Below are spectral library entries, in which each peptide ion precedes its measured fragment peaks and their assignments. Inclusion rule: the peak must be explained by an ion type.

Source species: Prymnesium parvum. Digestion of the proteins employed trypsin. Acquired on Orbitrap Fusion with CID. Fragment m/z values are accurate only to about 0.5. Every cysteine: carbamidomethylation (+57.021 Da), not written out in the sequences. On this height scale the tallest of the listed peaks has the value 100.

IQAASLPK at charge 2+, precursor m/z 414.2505
(586.4,100) y6
(242.2,42) b2
(405.2,19) precursor-H2O²⁺
(225.1,14) b2-NH3
(357.2,11) y3
(714.4,10) y7
(515.4,10) y5
(357.7,8) y7²⁺
(313.2,7) b3
(244.2,6) y2
(697.4,4) y7-NH3
(147.1,3) y1
(296.1,3) b3-NH3
(568.4,3) y6-H2O
Match probability: 0.99

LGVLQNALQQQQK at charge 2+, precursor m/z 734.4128
(725.2,100) precursor-H2O²⁺
(772.4,26) y6
(1085.6,22) y9
(937.6,12) b9
(843.4,10) y7
(957.4,10) y8
Match probability: 0.90

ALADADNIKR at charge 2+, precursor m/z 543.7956
(535.3,100) precursor-H2O²⁺
(451.7,18) y8²⁺
(175.2,11) y1
(902.5,10) y8
(416.2,9) y3
(185.1,9) b2
(716.5,8) y6
(831.4,7) y7
(303.2,6) y2
(285.2,5) y2-H2O
(645.4,5) y5
(832.5,5) y7 iso1
(530.5,4) y4
(903.3,4) y8 iso1
(512.3,4) y4-H2O
(717.5,4) y6 iso1
(912.4,4) b9
(256.1,3) b3
Match probability: 0.99

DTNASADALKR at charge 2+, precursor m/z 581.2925
(572.7,100) precursor-H2O²⁺
(760.5,57) y7
(523.8,36) y10²⁺
(673.5,28) y6
(473.3,25) y9²⁺
(402.3,22) b4
(487.4,22) y4
(761.4,22) y7 iso1
(602.4,20) y5
(472.3,18) b5-NH3
(331.1,14) b3
(831.4,11) y8
(674.4,9) y6 iso1
(945.6,7) y9
(175.1,7) y1
(543.2,6) b6-NH3
(560.2,6) b6
(675.3,6) b7
(488.5,6) y4 iso1
(217.1,5) b2
(928.5,5) y9-NH3
(542.2,5) b6-H2O
(374.1,5) a4
(603.4,4) y5 iso1
(471.3,4) b5-H2O
Match probability: 0.99

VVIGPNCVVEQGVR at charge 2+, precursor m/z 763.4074
(664.3,100) y12²⁺
(607.8,85) y11²⁺
(1214.7,51) y11
(1215.7,26) y11 iso1
(1157.6,24) y10
(588.4,22) y5
(687.5,17) y6
(579.3,11) y10²⁺
(459.3,11) y4
(754.4,11) precursor-H2O²⁺
(331.3,11) y3
(938.5,10) b9
(1158.6,9) y10 iso1
(1327.7,8) y12
(946.5,8) y8
(312.3,7) b3
(839.5,7) b8
(786.5,6) y7
(1067.6,6) b10
(369.3,6) b4
(589.3,5) y5 iso1
(1195.6,5) b11
(740.3,4) b7
(714.0,4) y13²⁺
(688.3,3) y6 iso1
(580.4,3) b6
(1068.6,3) b10 iso1
(1351.7,3) b13
Match probability: 0.99